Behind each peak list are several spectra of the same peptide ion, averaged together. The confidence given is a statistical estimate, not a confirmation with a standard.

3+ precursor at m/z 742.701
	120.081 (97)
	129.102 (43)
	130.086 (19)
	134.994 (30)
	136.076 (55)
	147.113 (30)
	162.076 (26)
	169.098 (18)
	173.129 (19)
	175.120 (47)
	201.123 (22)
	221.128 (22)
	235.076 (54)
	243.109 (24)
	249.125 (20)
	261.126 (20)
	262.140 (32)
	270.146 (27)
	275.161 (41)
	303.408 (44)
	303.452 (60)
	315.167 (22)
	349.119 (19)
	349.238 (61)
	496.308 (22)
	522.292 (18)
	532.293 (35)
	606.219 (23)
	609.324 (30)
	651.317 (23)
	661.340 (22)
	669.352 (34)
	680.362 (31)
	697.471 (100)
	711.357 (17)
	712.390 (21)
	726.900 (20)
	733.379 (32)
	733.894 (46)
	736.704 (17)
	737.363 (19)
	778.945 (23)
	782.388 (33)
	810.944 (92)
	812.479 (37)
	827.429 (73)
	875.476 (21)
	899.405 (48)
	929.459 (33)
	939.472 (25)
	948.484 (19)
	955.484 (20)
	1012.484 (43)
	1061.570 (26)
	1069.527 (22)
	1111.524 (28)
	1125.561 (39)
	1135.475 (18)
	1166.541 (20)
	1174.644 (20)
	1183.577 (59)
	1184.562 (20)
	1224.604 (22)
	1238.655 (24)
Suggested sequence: M(ox)SNQEPATILLIDDHPM(ox)LR (prob. 0.99)
Formula: C94H156N26O32S2
Bond coverage: 10 of 18
Order not fixed by the main ion series: M1-S2, Q4-E5, P6-A7, T8-I9, P16-L18
Peak labels: y1 = 175.120, y4 = 532.293, y5 = 669.352, y7 = 899.405, y8 = 1012.484, y10 = 1238.655, y12²⁺ = 726.900, y14²⁺ = 810.944, b2 = 235.076, b3 = 349.119, b5 = 606.219, y8-CH4SO = 948.484, y9-CH4SO = 1061.570, y10-CH4SO = 1174.644, y14-CH4SO²⁺ = 778.945, precursor-H2O³⁺ = 736.704, int. PAT = 270.146, int. PATIL = 496.308

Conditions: The sample derives from Escherichia coli. Fragmentation type: HCD.